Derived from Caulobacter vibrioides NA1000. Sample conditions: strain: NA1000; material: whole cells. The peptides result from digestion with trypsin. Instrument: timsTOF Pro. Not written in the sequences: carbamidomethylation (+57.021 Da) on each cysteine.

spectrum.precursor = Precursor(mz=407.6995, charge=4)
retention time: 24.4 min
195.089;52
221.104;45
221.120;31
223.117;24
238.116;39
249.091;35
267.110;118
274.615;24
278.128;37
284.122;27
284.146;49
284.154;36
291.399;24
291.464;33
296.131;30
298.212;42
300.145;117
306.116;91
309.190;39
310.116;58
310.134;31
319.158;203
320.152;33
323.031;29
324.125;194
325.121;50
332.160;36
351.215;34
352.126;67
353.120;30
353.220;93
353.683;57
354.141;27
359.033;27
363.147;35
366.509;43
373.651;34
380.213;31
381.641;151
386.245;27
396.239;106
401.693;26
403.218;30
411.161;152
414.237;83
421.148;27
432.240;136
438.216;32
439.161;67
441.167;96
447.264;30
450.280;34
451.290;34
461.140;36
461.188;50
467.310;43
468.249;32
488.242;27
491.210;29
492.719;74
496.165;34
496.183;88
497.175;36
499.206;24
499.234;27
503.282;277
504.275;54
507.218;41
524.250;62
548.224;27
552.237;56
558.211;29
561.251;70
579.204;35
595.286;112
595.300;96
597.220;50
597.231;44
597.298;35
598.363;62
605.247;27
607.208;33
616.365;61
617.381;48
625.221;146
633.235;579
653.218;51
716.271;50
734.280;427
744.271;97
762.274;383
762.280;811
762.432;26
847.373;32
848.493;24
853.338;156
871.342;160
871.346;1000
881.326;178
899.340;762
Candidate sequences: {"HGEHGDEHLIALDGK": 0.99}
PTMs: none; Chemical formula: C69H106N22O24; Error: -3.8 ppm; Cleavages seen: 10 of 14; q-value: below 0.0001; From protein: Phenylalanine--tRNA ligase beta subunit (pheT, Q9A9E5); Protein's organism: Caulobacter vibrioides
What each peak is: b7 at 762.280; b8 at 899.340; b6 at 633.235; a7 at 734.280; y5 at 503.282; y3 at 319.158; b3 at 324.125; b8-H2O at 881.326; a8 at 871.342; b7++ at 381.641; y4 at 432.240; EH internal at 267.110; b7-H2O at 744.271; b8-H2O++ at 441.167; b3-H2O at 306.116; y4-H2O at 414.237; y6-H2O at 598.363; y6 at 616.365; HGD internal at 310.116; b2 at 195.089; b4 at 461.188; LIA internal at 298.212; a3 at 296.131; y8-H2O at 848.493